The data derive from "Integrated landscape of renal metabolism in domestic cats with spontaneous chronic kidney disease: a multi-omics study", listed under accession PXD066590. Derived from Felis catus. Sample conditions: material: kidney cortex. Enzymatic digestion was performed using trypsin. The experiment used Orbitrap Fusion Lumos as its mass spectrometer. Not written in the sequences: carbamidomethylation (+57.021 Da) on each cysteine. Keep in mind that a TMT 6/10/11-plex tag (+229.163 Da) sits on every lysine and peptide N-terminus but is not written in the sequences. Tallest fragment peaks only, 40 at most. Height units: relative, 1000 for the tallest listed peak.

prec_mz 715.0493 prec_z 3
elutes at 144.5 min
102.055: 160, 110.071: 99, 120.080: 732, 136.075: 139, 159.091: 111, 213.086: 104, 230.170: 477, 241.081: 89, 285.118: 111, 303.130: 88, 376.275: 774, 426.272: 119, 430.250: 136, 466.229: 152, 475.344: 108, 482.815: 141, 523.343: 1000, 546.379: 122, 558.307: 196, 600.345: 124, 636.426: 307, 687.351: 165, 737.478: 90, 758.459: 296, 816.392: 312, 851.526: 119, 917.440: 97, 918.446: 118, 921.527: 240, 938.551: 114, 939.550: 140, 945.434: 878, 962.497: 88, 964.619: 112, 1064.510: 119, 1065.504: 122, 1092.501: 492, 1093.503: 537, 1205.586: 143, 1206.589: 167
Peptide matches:
1. AEQEEEFISNTLFK (confidence 0.99)
Elemental formula: C91[13C]8H153N19[15N]2O31
Mass error: +0.5 ppm
Intensity explained: 77%
Order not fixed by the main ion series: A1-E2, S9-N10
Annotation: 376.28 y1 | 523.34 y2 | 636.43 y3 | 737.48 y4 | 938.55 y6 | 430.25 b2 | 558.31 b3 | 687.35 b4 | 816.39 b5 | 945.43 b6 | 1092.50 b7 | 1205.59 b8 | 921.53 y6-NH3 | 917.44 a6 | 1064.51 a7 | 285.12 int(SNT-H2O) | 303.13 int(SNT) | 102.06 imm E | 120.08 imm F | 230.17 cleaved tag | 1065.50 a7+i | 1093.50 b7+i | 1206.59 b8+i